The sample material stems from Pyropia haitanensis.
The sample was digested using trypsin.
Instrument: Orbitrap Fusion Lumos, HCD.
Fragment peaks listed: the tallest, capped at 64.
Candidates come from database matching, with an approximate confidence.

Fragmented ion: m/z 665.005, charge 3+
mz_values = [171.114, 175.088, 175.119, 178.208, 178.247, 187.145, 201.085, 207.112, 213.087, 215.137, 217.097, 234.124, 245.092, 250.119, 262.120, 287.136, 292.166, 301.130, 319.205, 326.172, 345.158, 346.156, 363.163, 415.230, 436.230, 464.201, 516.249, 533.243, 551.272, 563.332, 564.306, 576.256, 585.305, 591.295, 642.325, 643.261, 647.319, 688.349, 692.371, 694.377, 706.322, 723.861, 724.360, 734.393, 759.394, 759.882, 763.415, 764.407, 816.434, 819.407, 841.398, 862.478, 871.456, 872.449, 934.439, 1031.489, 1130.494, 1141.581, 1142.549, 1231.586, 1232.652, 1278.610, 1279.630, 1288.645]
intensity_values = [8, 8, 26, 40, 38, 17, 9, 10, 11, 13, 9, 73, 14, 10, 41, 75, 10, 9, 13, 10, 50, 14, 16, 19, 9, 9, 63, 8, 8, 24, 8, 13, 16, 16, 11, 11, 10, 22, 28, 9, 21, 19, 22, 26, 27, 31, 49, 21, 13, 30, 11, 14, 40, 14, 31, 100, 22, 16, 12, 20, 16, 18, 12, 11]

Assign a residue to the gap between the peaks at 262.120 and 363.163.
The gap amounts to 101.043; the matching residue is threonine (T) at residue mass 101.048.

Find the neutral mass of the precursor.
Neutral mass = 3 × (m/z − 1.00728) = 1991.993 Da.

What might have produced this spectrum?
1. NFTIAASFGNVHGVYKPGN (prob. 0.99)

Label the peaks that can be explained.
- 234.124: a(2)
- 245.092: b(2)-NH3
- 262.120: b(2)
- 287.136: y(3)
- 345.158: b(3)-H2O
- 363.163: b(3)
- 415.230: y(4)
- 436.230: y(8) 2+
- 688.349: y(13) 2+
- 723.861: y(14) 2+
- 724.360: y(14) 2+ M+1
- 734.393: y(7)
- 759.394: y(15) 2+
- 871.456: y(8)
- 1141.581: y(11)
- 1288.645: y(12)

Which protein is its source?
Uncharacterized protein (I4F81_004361, A0ACC3BUR7, Pyropia yezoensis), residues 214 to 232.